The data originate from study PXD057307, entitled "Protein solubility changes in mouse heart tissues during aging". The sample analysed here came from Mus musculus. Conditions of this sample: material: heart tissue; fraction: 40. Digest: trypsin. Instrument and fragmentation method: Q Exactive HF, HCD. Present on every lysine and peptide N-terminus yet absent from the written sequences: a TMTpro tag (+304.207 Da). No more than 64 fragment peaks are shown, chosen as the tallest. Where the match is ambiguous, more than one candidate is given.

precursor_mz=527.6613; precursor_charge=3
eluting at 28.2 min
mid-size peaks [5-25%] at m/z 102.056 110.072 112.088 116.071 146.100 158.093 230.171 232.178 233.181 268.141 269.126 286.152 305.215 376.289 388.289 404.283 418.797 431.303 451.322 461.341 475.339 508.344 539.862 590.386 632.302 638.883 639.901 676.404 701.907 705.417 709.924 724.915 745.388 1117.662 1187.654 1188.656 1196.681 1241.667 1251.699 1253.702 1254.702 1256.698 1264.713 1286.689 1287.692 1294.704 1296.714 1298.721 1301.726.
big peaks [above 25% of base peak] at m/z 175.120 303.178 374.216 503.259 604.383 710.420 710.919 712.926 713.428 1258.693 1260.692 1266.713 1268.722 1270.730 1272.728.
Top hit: VKLEEAQR
Assignment confidence: very high, 99%
Modified residues: only the fixed ones
Calculated mass: 1579.9543 Da
Error: +4.9 ppm
Explained intensity: 34%
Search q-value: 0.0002
Precursor neutral mass: 1579.962 Da
Residues the ladder does not order: none
Annotation:
* 102.056 = imm E
* 112.088 = imm R-NH3
* 158.093 = y1-NH3+
* 175.120 = y1+
* 286.152 = y2-NH3+
* 303.178 = y2+
* 305.215 = cleaved tag
* 374.216 = y3+
* 376.289 = a1+
* 404.283 = b1+
* 418.797 = b2++
* 475.339 = b3++
* 503.259 = y4+
* 539.862 = b4++
* 604.383 = b5++
* 632.302 = y5+
* 639.901 = b6++
* 745.388 = y6+